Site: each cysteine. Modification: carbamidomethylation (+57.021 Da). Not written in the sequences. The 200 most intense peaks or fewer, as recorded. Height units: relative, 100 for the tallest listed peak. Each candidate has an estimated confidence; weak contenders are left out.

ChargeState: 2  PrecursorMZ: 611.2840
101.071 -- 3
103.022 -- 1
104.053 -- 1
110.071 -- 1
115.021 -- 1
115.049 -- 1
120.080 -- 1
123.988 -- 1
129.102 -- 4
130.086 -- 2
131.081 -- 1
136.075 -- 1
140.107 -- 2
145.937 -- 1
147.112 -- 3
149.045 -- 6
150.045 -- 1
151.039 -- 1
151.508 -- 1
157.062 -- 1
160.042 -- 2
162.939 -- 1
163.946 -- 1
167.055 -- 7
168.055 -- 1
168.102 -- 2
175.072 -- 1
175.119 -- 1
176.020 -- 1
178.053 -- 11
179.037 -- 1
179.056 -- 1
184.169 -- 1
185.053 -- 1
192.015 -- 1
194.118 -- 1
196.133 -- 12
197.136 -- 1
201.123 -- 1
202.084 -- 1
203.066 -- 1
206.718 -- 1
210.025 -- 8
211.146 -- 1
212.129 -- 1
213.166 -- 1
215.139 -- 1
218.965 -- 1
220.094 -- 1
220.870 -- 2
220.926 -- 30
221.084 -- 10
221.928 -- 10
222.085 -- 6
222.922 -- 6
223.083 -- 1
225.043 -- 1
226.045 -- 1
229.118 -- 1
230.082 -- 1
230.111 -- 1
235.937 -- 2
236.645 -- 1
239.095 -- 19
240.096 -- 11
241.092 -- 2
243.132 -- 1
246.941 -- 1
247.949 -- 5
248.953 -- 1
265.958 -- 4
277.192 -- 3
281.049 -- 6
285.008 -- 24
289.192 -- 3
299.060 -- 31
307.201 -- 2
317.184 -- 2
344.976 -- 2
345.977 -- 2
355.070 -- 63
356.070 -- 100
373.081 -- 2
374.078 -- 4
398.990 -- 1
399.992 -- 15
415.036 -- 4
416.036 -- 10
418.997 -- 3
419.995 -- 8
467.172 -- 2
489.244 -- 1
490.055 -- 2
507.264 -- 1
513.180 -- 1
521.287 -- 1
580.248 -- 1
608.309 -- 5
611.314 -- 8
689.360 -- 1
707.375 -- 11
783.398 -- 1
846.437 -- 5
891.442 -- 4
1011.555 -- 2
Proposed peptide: SDQPTLICCK
How sure: good
Mods: only the fixed ones | Molecular formula: C49H84N14O18S2 | Theoretical neutral mass: 1220.5529 Da | Precursor error: +0.4 ppm | Cleavages seen: 5 of 9
Marked peaks:
immonium Q 101.071
y1-H2O 129.102
y1-NH3 130.086
y1 147.112
a2 175.072
b2-H2O 185.053
b2 203.066
y3 467.172
y4 580.248
y7 891.442

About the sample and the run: Protease: trypsin. Acquired on Orbitrap Fusion. These are deconvoluted peaks, so an ion of higher charge, the precursor included, can appear at its 1+ m/z.